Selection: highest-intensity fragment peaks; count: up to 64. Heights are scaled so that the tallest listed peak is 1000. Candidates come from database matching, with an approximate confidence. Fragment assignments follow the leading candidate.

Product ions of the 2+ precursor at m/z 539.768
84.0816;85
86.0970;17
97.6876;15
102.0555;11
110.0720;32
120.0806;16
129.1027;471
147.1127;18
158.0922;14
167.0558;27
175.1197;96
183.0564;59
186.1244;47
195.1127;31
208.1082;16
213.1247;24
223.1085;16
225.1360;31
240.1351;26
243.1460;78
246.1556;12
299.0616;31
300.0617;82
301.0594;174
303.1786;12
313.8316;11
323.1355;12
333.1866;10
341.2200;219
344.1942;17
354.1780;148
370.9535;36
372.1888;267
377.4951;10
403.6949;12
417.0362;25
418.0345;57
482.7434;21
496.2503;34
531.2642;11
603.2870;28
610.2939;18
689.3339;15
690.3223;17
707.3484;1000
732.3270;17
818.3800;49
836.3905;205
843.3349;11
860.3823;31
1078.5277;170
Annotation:
84.08  imm K-NH3
102.06  imm E
158.09  y1-NH3
175.12  y1
186.12  internal GK
225.14  b3-H2O
243.15  b3
246.16  y2
333.19  y3
344.19  a4
354.18  y6++
372.19  b4
482.74  y8++
496.25  y4
531.26  precursor-NH3++
610.29  y5
689.33  y6-H2O
690.32  y6-NH3
707.35  y6
818.38  y7-H2O
836.39  y7
1078.53  precursor
Rank 1: GGKEPNYSAR
Confidence in the match: 0.99
Could also be: n/a
Calculated mass: 1077.5203 Da | Explained intensity: 60% | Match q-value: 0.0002 | Source protein: Phospho-2-dehydro-3-deoxyheptonate aldolase (aroG, A0A7H8UJM6) | Observed mass: 1077.521 Da | Order not shown by the fragments: none

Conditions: The biological source of the sample is Enterobacter cloacae. Sample conditions: strain: ATCC 23355; material: cell lysate; extract: streptavidin enrichment of click-labelled proteins. Cleaved with trypsin. The measurements were made on Q Exactive Plus. Where isotope peaks gave a fragment's charge, it was converted to its singly charged m/z.